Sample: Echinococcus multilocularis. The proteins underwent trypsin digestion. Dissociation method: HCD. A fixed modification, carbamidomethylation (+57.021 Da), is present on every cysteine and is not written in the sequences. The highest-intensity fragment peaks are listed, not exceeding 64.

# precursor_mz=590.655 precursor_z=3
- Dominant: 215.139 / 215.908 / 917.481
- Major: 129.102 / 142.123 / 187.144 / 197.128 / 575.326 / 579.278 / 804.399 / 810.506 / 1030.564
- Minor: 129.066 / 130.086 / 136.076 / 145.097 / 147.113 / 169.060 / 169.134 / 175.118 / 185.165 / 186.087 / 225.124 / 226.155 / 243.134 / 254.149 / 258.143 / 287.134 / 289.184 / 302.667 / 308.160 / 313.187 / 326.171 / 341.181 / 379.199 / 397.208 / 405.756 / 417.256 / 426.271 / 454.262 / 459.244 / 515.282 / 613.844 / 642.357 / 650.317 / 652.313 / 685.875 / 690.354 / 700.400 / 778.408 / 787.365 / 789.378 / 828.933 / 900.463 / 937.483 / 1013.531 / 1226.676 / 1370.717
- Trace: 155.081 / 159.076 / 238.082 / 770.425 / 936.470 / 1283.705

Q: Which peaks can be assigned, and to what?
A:
y1-18	129.10
y1-17	130.09
y1	147.11
internal-GP	155.08
internal-TG	159.08
internal-GQ	186.09
a2	187.14
b2-18	197.13
b2	215.14
b3-18	254.15
internal-TGQ	287.13
internal-SGPV	341.18
y4	417.26
y9^2	459.24
y6	575.33
y12^2	613.84
y13^2	642.36
y14^2	685.88
y7	690.35
y16^2	778.41
y8-17	787.37
y8	804.40
y17^2	828.93
y9	917.48
y10-17	1013.53
y10	1030.56
y12	1226.68
y13	1283.71

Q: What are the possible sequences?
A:
- ITGQSGPVILNDGTGGRK (99%)

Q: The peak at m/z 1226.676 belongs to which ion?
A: Ion y12 is the peak at m/z 1226.676: the last 12 residues (PVILNDGTGGRK), charge 1+.